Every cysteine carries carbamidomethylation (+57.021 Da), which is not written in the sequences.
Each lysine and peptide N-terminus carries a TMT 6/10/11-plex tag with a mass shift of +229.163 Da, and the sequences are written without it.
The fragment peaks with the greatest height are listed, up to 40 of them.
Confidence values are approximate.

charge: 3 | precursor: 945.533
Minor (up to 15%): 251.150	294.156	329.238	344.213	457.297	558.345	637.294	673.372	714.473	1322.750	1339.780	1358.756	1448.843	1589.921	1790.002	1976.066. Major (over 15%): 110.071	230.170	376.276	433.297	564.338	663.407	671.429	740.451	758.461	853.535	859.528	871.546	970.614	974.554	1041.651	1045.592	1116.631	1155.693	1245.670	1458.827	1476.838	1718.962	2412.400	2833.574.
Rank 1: NITLSLVANPSHLEAADPVVMGK (99%)
Chemical formula: C120[13C]8H214N30[15N]2O37S | Calculated mass: 2833.5777 Da | Bonds covered: 20 of 22 | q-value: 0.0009 | From protein: 2-oxoglutarate dehydrogenase complex component E1 (OGDH, Q02218) | Residues: 365-387 | Species: Homo sapiens | Order taken from the database: P10-S11, P18-V19
Fragment assignments:
- y6, 859.528
- immonium H, 110.071
- b7, 970.614
- intact tag, 230.170
- b6, 871.546
- b9, 1155.693
- b8, 1041.651
- y3, 564.338
- y2, 433.297
- b6-H2O, 853.535
- b5, 758.461
- y4, 663.407
- b14, 1718.962
- b5-H2O, 740.451
- b12-H2O, 1458.827
- y1, 376.276
- y10, 1245.670
- y7, 974.554
- b4, 671.429
- y8, 1045.592
- b12, 1476.838
- y9, 1116.631
- b17, 1976.066
- b13, 1589.921
- b1, 344.213
- b3, 558.345
- b2, 457.297
- a12, 1448.843
- b11, 1339.780
- y11, 1358.756
- b15, 1790.002
- int HL, 251.150
- b11-NH3, 1322.750

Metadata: organism=Homo sapiens. Sample conditions: material: esophageal biopsy; multiplexed: Barrett's esophagus, paired adjacent normal and non-Barrett's control biopsies. Cleaved with trypsin. Measurements were performed with Q Exactive HF-X as the instrument. Where isotope peaks gave a fragment's charge, it was converted to its singly charged m/z.